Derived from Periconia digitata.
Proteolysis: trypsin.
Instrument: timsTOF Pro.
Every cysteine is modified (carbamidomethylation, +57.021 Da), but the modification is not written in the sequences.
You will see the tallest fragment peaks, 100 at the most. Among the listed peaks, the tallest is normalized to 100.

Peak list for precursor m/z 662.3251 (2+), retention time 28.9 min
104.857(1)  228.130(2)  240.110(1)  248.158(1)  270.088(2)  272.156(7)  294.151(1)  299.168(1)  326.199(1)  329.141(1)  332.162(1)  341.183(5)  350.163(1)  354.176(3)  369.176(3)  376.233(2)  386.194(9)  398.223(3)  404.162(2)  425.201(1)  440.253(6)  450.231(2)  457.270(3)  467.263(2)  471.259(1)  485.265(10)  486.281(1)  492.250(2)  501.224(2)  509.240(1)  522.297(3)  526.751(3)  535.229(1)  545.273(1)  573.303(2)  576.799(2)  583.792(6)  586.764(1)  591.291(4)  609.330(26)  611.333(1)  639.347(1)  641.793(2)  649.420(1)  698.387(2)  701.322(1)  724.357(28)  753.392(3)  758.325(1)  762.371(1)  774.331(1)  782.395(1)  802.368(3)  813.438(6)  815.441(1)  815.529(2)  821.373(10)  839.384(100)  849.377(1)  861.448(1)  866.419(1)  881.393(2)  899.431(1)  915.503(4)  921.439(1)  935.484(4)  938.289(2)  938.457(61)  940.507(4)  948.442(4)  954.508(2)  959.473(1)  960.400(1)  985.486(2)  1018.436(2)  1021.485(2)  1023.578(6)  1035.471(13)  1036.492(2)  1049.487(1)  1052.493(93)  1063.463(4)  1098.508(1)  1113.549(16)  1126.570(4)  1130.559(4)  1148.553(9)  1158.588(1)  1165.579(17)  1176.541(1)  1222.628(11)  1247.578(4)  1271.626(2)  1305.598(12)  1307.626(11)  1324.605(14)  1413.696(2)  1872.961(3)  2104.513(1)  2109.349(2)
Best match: SAINVDDSFSIR
Reliability: 99%
Other possibilities: none
Modified residues: none | Calculated mass: 1322.6466 Da | Precursor mass error: -8.3 ppm | Explained intensity: 64% | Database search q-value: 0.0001 | Protein match: Coatomer subunit beta (PDIGIT_LOCUS931, A0A9W4U2C7) | Residues: 674-685 | Measured neutral mass: 1322.636 Da | Order not fixed by the main ion series: S1-A2, F9-R12
Peak annotations: y4 (522.297), y5 (609.330), y6 (724.357), y7 (839.384), y8 (938.457), y9 (1052.493), y9^2 (526.751), y10 (1165.579), b3 (272.156), b4 (386.194), b5 (485.265), y7-H2O (821.373), y9-NH3 (1035.471), y10-NH3 (1148.553), b4-NH3 (369.176), b5-H2O (467.263), b10-H2O (1018.436), a5 (457.270), internal AIN (299.168), internal NVD (329.141)